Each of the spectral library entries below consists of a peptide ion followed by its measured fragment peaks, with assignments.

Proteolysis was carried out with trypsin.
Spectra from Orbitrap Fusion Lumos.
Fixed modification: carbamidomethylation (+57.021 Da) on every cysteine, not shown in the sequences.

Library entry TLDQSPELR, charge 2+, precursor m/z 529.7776
    101.071 (rel. 7) "imm(Q)"
    110.071 (rel. 1)
    120.081 (rel. 7)
    128.082 (rel. 1)
    129.066 (rel. 3)
    129.102 (rel. 8)
    130.087 (rel. 3)
    133.060 (rel. 2)
    136.075 (rel. 6)
    142.123 (rel. 2)
    143.117 (rel. 3)
    146.092 (rel. 1)
    147.113 (rel. 7)
    169.133 (rel. 1)
    175.119 (rel. 8) "y1+"
    178.213 (rel. 1)
    183.113 (rel. 1)
    185.092 (rel. 1) "internal-SP"
    187.144 (rel. 91) "a2+"
    195.076 (rel. 1)
    197.129 (rel. 2) "b2-H2O+"
    201.123 (rel. 2) "internal-LD-CO"
    212.102 (rel. 1)
    214.101 (rel. 1)
    215.139 (rel. 17) "b2+"
    218.150 (rel. 1)
    219.148 (rel. 2)
    226.118 (rel. 2)
    227.067 (rel. 1)
    227.102 (rel. 1) "internal-PE"
    229.117 (rel. 4) "internal-LD"
    239.114 (rel. 3)
    240.095 (rel. 4)
    241.102 (rel. 2)
    244.092 (rel. 4) "internal-DQ"
    247.143 (rel. 1)
    257.654 (rel. 2) "y4++"
    262.139 (rel. 7)
    288.202 (rel. 12) "y2+"
    288.236 (rel. 1)
    312.154 (rel. 2) "b3-H2O+"
    330.165 (rel. 5) "b3+"
    331.125 (rel. 2) "internal-DQS"
    347.190 (rel. 2)
    355.161 (rel. 1)
    356.195 (rel. 1) "y6-H2O++"
    386.181 (rel. 1)
    387.169 (rel. 4)
    425.203 (rel. 6)
    433.203 (rel. 2)
    485.249 (rel. 2)
    497.269 (rel. 4) "y4-NH3+"
    514.298 (rel. 25) "y4+"
    536.234 (rel. 2)
    537.238 (rel. 2)
    546.284 (rel. 2)
    554.240 (rel. 4)
    555.246 (rel. 6)
    571.279 (rel. 3)
    572.285 (rel. 4)
    584.297 (rel. 1) "y5-NH3+"
    601.329 (rel. 30) "y5+"
    614.289 (rel. 1)
    615.297 (rel. 2)
    653.311 (rel. 2)
    654.313 (rel. 5)
    661.318 (rel. 2)
    694.347 (rel. 1)
    711.387 (rel. 3)
    712.361 (rel. 11) "y6-NH3+"
    729.387 (rel. 32) "y6+"
    736.370 (rel. 2)
    737.374 (rel. 5)
    762.360 (rel. 4)
    765.384 (rel. 1)
    771.330 (rel. 1)
    800.374 (rel. 1)
    801.383 (rel. 7)
    826.398 (rel. 4) "y7-H2O+"
    827.395 (rel. 6) "y7-NH3+"
    829.409 (rel. 1)
    842.367 (rel. 1)
    844.414 (rel. 100) "y7+"
    893.384 (rel. 3)
    900.436 (rel. 2)
    901.436 (rel. 5)
    957.491 (rel. 2) "y8+"
    1039.486 (rel. 11)
Posterior probability: 99%

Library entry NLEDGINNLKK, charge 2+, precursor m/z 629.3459
    102.055 (rel. 5) "imm(E)"
    129.102 (rel. 25) "y1-H2O+"
    129.113 (rel. 1)
    130.086 (rel. 4) "y1-NH3+"
    141.102 (rel. 3)
    143.118 (rel. 7)
    147.113 (rel. 9) "y1+"
    155.118 (rel. 7)
    178.191 (rel. 1)
    183.113 (rel. 14)
    200.139 (rel. 100) "a2+"
    201.123 (rel. 3)
    211.108 (rel. 6) "b2-NH3+"
    213.087 (rel. 1)
    215.139 (rel. 4) "internal-LE-CO"
    226.154 (rel. 2)
    227.066 (rel. 1)
    228.134 (rel. 30) "b2+"
    229.093 (rel. 4) "internal-NN"
    242.186 (rel. 5) "internal-LK"
    243.134 (rel. 4) "internal-LE"
    244.165 (rel. 11)
    257.196 (rel. 2) "y2-H2O+"
    270.182 (rel. 2)
    275.207 (rel. 8) "y2+"
    285.155 (rel. 1) "internal-GIN"
    298.139 (rel. 3)
    323.124 (rel. 2)
    339.166 (rel. 2) "b3-H2O+"
    340.151 (rel. 4) "b3-NH3+"
    342.174 (rel. 5) "internal-INN"
    351.166 (rel. 1)
    355.271 (rel. 2)
    357.176 (rel. 11) "b3+"
    358.166 (rel. 2)
    368.142 (rel. 2)
    369.177 (rel. 3)
    388.290 (rel. 4) "y3+"
    397.169 (rel. 1)
    400.183 (rel. 1) "internal-DGIN"
    418.138 (rel. 2)
    438.144 (rel. 1)
    453.243 (rel. 1)
    455.176 (rel. 1) "b4-NH3+"
    472.204 (rel. 2) "b4+"
    485.307 (rel. 1) "y4-NH3+"
    495.260 (rel. 1)
    497.199 (rel. 2)
    502.333 (rel. 5) "y4+"
    511.212 (rel. 2) "b5-H2O+"
    512.199 (rel. 2) "b5-NH3+"
    512.282 (rel. 3)
    514.226 (rel. 3)
    529.225 (rel. 2) "b5+"
    554.805 (rel. 1)
    568.310 (rel. 2)
    572.320 (rel. 6) "y10++"
    582.301 (rel. 1)
    599.355 (rel. 3) "y5-NH3+"
    610.279 (rel. 3)
    616.375 (rel. 16) "y5+"
    625.261 (rel. 2)
    626.238 (rel. 3)
    627.315 (rel. 4)
    643.267 (rel. 2)
    645.314 (rel. 2)
    660.269 (rel. 3)
    711.338 (rel. 1)
    721.314 (rel. 1)
    728.355 (rel. 2) "a7+"
    729.469 (rel. 4)
    738.343 (rel. 3) "b7-H2O+"
    739.320 (rel. 3) "b7-NH3+"
    756.348 (rel. 5) "b7+"
    769.460 (rel. 2) "y7-NH3+"
    773.363 (rel. 2)
    774.377 (rel. 3)
    786.483 (rel. 37) "y7+"
    786.645 (rel. 1)
    870.405 (rel. 1)
    872.439 (rel. 2)
    883.500 (rel. 3) "y8-H2O+"
    884.487 (rel. 5) "y8-NH3+"
    885.463 (rel. 2)
    901.509 (rel. 58) "y8+"
    903.421 (rel. 5)
    987.461 (rel. 4)
    995.517 (rel. 4)
    1012.533 (rel. 27)
    1012.543 (rel. 10) "y9-H2O+"
    1016.509 (rel. 10)
    1030.550 (rel. 85) "y9+"
    1040.535 (rel. 2)
    1041.526 (rel. 1)
    1088.509 (rel. 4)
    1143.637 (rel. 2) "y10+"
    1144.609 (rel. 9)
    1153.618 (rel. 18)
    1222.636 (rel. 3)
    1240.653 (rel. 7)
Posterior probability: 99%

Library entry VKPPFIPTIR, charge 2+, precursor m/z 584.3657
    102.055 (rel. 1)
    110.071 (rel. 1)
    120.081 (rel. 2) "imm(F)"
    126.055 (rel. 1)
    129.091 (rel. 1)
    129.102 (rel. 20)
    147.113 (rel. 2)
    157.133 (rel. 31)
    175.119 (rel. 6) "y1+"
    185.110 (rel. 1)
    185.128 (rel. 19)
    185.165 (rel. 13)
    195.112 (rel. 1)
    201.123 (rel. 16)
    213.159 (rel. 4)
    215.102 (rel. 3)
    215.139 (rel. 1)
    217.133 (rel. 3)
    228.170 (rel. 3) "b2+"
    229.118 (rel. 10)
    243.134 (rel. 4)
    245.128 (rel. 6)
    253.191 (rel. 2)
    254.149 (rel. 4)
    298.212 (rel. 11)
    328.186 (rel. 15)
    339.210 (rel. 1)
    358.160 (rel. 6)
    358.212 (rel. 3) "internal-PFI"
    361.219 (rel. 9)
    393.708 (rel. 1)
    427.268 (rel. 1)
    429.237 (rel. 1)
    455.262 (rel. 3) "internal-PPFI"
    457.230 (rel. 3)
    459.220 (rel. 2)
    469.274 (rel. 1) "y4-NH3+"
    470.783 (rel. 42) "y8++"
    476.248 (rel. 2)
    486.302 (rel. 15) "y4+"
    498.266 (rel. 2)
    554.269 (rel. 1)
    575.277 (rel. 2)
    599.387 (rel. 5) "y5+"
    642.317 (rel. 4)
    660.332 (rel. 1)
    717.353 (rel. 5)
    746.457 (rel. 10) "y6+"
    770.384 (rel. 12)
    796.392 (rel. 21)
    814.404 (rel. 100)
    843.507 (rel. 52) "y7+"
    907.426 (rel. 5)
    925.437 (rel. 8)
    940.362 (rel. 1)
    940.561 (rel. 13) "y8+"
    941.563 (rel. 73)
    943.446 (rel. 7)
    1056.528 (rel. 2)
    1171.558 (rel. 6)
Posterior probability: 99%

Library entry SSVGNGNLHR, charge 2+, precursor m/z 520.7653
    101.070 (rel. 1)
    102.054 (rel. 2)
    110.071 (rel. 52) "imm(H)"
    112.087 (rel. 2) "imm(R-NH3)"
    129.065 (rel. 3)
    129.101 (rel. 2)
    136.065 (rel. 1)
    136.076 (rel. 18)
    147.076 (rel. 9) "a2+"
    148.133 (rel. 2)
    155.118 (rel. 1)
    157.060 (rel. 3) "b2-H2O+"
    157.096 (rel. 2)
    158.092 (rel. 2) "y1-NH3+"
    159.113 (rel. 7)
    166.061 (rel. 18)
    167.092 (rel. 2)
    169.097 (rel. 1)
    172.071 (rel. 2)
    173.113 (rel. 2)
    173.128 (rel. 25)
    175.071 (rel. 11) "b2+"
    175.119 (rel. 24) "y1+"
    183.113 (rel. 2)
    187.108 (rel. 1)
    195.087 (rel. 2)
    201.123 (rel. 7)
    228.112 (rel. 11)
    228.135 (rel. 1)
    239.113 (rel. 7)
    256.129 (rel. 14) "b3-H2O+"
    257.160 (rel. 2)
    273.134 (rel. 24)
    274.187 (rel. 29)
    284.102 (rel. 21)
    300.652 (rel. 4)
    301.129 (rel. 75)
    309.131 (rel. 2)
    309.659 (rel. 7)
    312.177 (rel. 8) "y2+"
    314.649 (rel. 4)
    315.166 (rel. 2)
    323.656 (rel. 3)
    371.672 (rel. 3)
    373.672 (rel. 3)
    382.183 (rel. 9)
    382.676 (rel. 4)
    384.205 (rel. 9)
    384.699 (rel. 5)
    391.190 (rel. 7)
    402.178 (rel. 5)
    403.230 (rel. 6)
    407.683 (rel. 23)
    429.858 (rel. 16)
    435.534 (rel. 54)
    441.538 (rel. 53)
    476.190 (rel. 6)
    484.213 (rel. 13) "b6-H2O+"
    484.702 (rel. 12)
    489.889 (rel. 27)
    490.217 (rel. 7)
    491.236 (rel. 5)
    493.215 (rel. 35)
    495.893 (rel. 14)
    509.243 (rel. 6)
    539.306 (rel. 5) "y4+"
    542.750 (rel. 18)
    548.234 (rel. 8)
    563.260 (rel. 23)
    584.271 (rel. 13)
    584.761 (rel. 12)
    589.750 (rel. 4)
    593.274 (rel. 55)
    596.325 (rel. 19) "y5+"
    598.264 (rel. 7)
    643.249 (rel. 2)
    644.292 (rel. 2)
    652.798 (rel. 12)
    654.296 (rel. 7)
    655.282 (rel. 2)
    660.272 (rel. 7)
    661.801 (rel. 8)
    672.307 (rel. 4)
    677.302 (rel. 59)
    688.267 (rel. 4)
    693.344 (rel. 3) "y6-NH3+"
    710.367 (rel. 22) "y6+"
    750.361 (rel. 5)
    750.367 (rel. 15) "y7-NH3+"
    767.388 (rel. 100) "y7+"
    778.348 (rel. 2)
    814.364 (rel. 11)
    849.427 (rel. 4) "y8-NH3+"
    854.353 (rel. 2)
    866.455 (rel. 34) "y8+"
    871.377 (rel. 16)
    912.363 (rel. 3)
    968.397 (rel. 6)
    985.424 (rel. 28)
    1150.494 (rel. 8)
Posterior probability: 99%

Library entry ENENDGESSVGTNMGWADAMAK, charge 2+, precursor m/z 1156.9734
    102.054 (rel. 10) "a1+"
    121.780 (rel. 5)
    129.102 (rel. 13) "y1-H2O+"
    130.086 (rel. 9) "y1-NH3+"
    147.113 (rel. 16) "y1+"
    155.839 (rel. 6)
    159.091 (rel. 6) "imm(W)"
    199.071 (rel. 9)
    207.938 (rel. 5)
    218.150 (rel. 26) "y2+"
    226.082 (rel. 38) "b2-H2O+"
    227.063 (rel. 8) "b2-NH3+"
    230.077 (rel. 11) "internal-ND"
    244.093 (rel. 26) "b2+"
    258.107 (rel. 8) "internal-ADA"
    271.590 (rel. 7)
    275.752 (rel. 6)
    287.099 (rel. 8) "internal-NDG"
    302.094 (rel. 11)
    338.098 (rel. 11)
    349.190 (rel. 29) "y3+"
    355.126 (rel. 11) "b3-H2O+"
    356.114 (rel. 7)
    381.104 (rel. 10)
    398.135 (rel. 9)
    399.114 (rel. 9)
    416.144 (rel. 12) "internal-ENDG"
    420.225 (rel. 47) "y4+"
    452.146 (rel. 8)
    469.164 (rel. 7) "b4-H2O+"
    489.195 (rel. 9) "internal-NMGW"
    535.254 (rel. 52) "y5+"
    584.198 (rel. 17) "b5-H2O+"
    585.186 (rel. 11)
    606.292 (rel. 67) "y6+"
    607.168 (rel. 9)
    624.186 (rel. 26)
    632.253 (rel. 11)
    642.200 (rel. 12) "b6-NH3+"
    659.228 (rel. 9) "b6+"
    754.223 (rel. 10)
    792.370 (rel. 40) "y7+"
    849.393 (rel. 65) "y8+"
    887.344 (rel. 8)
    904.364 (rel. 10)
    980.431 (rel. 27) "y9+"
    1040.040 (rel. 8)
    1094.479 (rel. 14) "y10+"
    1139.614 (rel. 15)
    1195.500 (rel. 11)
    1196.531 (rel. 8)
    1252.538 (rel. 100) "y12+"
    1351.620 (rel. 15) "y13+"
    1438.640 (rel. 21) "y14+"
    1525.677 (rel. 22) "y15+"
Posterior probability: 99%

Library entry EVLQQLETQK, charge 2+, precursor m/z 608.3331
    101.071 (rel. 12) "imm(Q)"
    102.055 (rel. 5) "a1+"
    110.071 (rel. 15)
    129.065 (rel. 3)
    129.102 (rel. 12) "y1-H2O+"
    130.086 (rel. 5) "y1-NH3+"
    131.118 (rel. 12)
    138.091 (rel. 3)
    146.092 (rel. 2)
    147.113 (rel. 13) "y1+"
    156.102 (rel. 3)
    175.118 (rel. 4)
    178.213 (rel. 2)
    183.112 (rel. 27)
    185.164 (rel. 3) "internal-VL-CO"
    187.144 (rel. 3)
    195.074 (rel. 2)
    197.128 (rel. 2)
    199.181 (rel. 7)
    201.123 (rel. 100) "a2+"
    202.108 (rel. 2)
    211.107 (rel. 15) "b2-H2O+"
    212.104 (rel. 3) "internal-TQ-H2O"
    213.087 (rel. 2)
    213.159 (rel. 2) "internal-VL"
    214.155 (rel. 3) "internal-LQ-CO"
    215.139 (rel. 3) "internal-LE-CO"
    225.123 (rel. 6) "internal-LE-H2O"
    229.118 (rel. 52) "b2+"
    230.115 (rel. 14) "internal-TQ"
    239.114 (rel. 4)
    240.097 (rel. 8)
    240.133 (rel. 3)
    242.150 (rel. 33) "internal-LQ"
    243.133 (rel. 4) "internal-LE"
    247.131 (rel. 2)
    257.124 (rel. 10) "internal-QQ"
    257.160 (rel. 6) "y2-H2O+"
    258.098 (rel. 5)
    258.145 (rel. 11) "y2-NH3+"
    275.125 (rel. 10)
    275.171 (rel. 12) "y2+"
    288.202 (rel. 5)
    308.162 (rel. 2)
    324.189 (rel. 20) "b3-H2O+"
    326.168 (rel. 2)
    341.144 (rel. 2)
    341.219 (rel. 6) "internal-VLQ"
    342.201 (rel. 7) "b3+"
    353.179 (rel. 15)
    370.209 (rel. 11) "internal-LQQ"
    371.197 (rel. 4)
    376.218 (rel. 43) "y3+"
    437.203 (rel. 3)
    452.254 (rel. 5) "b4-H2O+"
    453.244 (rel. 3)
    454.226 (rel. 8)
    472.238 (rel. 3) "internal-QLET"
    481.238 (rel. 3)
    482.229 (rel. 4)
    483.288 (rel. 5) "internal-LQQL"
    485.764 (rel. 3) "y8-NH3++"
    487.247 (rel. 15) "y4-H2O+"
    499.250 (rel. 3) "internal-QQLE"
    505.261 (rel. 35) "y4+"
    540.266 (rel. 2)
    565.265 (rel. 4)
    580.305 (rel. 6) "b5-H2O+"
    582.282 (rel. 10)
    600.310 (rel. 7)
    612.333 (rel. 2)
    618.344 (rel. 51) "y5+"
    633.300 (rel. 2)
    667.391 (rel. 3)
    693.401 (rel. 2)
    694.356 (rel. 3)
    695.376 (rel. 2)
    710.349 (rel. 3)
    711.363 (rel. 6)
    713.366 (rel. 3)
    728.390 (rel. 13) "y6-H2O+"
    729.380 (rel. 39) "y6-NH3+"
    746.403 (rel. 67) "y6+"
    805.391 (rel. 2)
    839.431 (rel. 12)
    840.416 (rel. 7)
    841.419 (rel. 13)
    856.449 (rel. 26) "y7-H2O+"
    856.459 (rel. 8)
    857.438 (rel. 61) "y7-NH3+"
    874.460 (rel. 44) "y7+"
    942.467 (rel. 21)
    952.477 (rel. 4)
    952.507 (rel. 7)
    970.518 (rel. 6) "y8-NH3+"
    987.545 (rel. 60) "y8+"
    990.441 (rel. 12)
    1001.476 (rel. 2)
    1061.512 (rel. 8)
    1079.527 (rel. 4)
Posterior probability: 99%